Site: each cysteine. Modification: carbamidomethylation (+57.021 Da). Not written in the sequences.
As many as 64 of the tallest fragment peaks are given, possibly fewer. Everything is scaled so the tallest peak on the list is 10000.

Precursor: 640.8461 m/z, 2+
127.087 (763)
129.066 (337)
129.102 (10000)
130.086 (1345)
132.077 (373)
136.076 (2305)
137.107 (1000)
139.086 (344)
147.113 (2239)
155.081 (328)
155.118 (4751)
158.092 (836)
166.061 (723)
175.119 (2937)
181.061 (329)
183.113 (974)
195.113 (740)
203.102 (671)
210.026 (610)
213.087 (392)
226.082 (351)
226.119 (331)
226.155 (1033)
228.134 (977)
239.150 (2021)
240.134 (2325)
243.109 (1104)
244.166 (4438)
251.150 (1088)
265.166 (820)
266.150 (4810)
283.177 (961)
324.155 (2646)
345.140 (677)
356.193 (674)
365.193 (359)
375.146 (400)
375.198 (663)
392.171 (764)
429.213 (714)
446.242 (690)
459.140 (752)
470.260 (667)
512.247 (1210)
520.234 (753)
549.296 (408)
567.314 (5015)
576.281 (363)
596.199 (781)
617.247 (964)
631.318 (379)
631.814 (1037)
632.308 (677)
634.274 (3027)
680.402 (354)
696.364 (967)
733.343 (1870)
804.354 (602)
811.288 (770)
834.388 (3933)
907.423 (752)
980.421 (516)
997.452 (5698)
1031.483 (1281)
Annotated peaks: 129.102 (y_1-18); 567.314 (y_5); 244.166 (y_2); 324.155 (PPE internal); 240.134 (b_2-17); 147.113 (y_1); 239.150 (b_2-18); 130.086 (y_1-17); 226.155 (y_2-18); 696.364 (b_6-18); 345.140 (TQD internal); 470.260 (y_4); 680.402 (y_6)
Putative IDs: {"QKTQDIPPEPK": 0.99}
Mods: none | Mass error: +0.3 ppm | Share of listed intensity explained: 36% | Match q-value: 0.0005 | Protein: Treponemal membrane protein, putative (TDE_2432, Q73JI6) | Location: 26-36 | Residues whose order the peaks leave open: Q1-D5, P8-E9

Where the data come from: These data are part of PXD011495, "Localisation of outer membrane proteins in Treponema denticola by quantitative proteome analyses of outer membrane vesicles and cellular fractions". The material is from Treponema denticola ATCC 35405. Conditions of this sample: strain: ATCC 35405. Protein cleavage by trypsin. Spectrometer: Q Exactive.